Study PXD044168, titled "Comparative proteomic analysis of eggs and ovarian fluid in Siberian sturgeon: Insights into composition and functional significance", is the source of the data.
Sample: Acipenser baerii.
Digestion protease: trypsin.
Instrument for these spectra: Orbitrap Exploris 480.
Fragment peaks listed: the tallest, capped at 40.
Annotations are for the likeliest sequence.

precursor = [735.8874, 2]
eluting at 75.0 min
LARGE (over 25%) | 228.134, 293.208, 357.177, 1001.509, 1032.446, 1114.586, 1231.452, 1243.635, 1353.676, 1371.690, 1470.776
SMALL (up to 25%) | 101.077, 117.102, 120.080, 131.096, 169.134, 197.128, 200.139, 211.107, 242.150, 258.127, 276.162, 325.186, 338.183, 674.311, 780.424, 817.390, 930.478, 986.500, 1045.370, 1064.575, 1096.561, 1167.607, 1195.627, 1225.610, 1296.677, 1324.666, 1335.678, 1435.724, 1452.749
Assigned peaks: no ion series assigned
Peptide call: none found
Observed mass: 1469.760 Da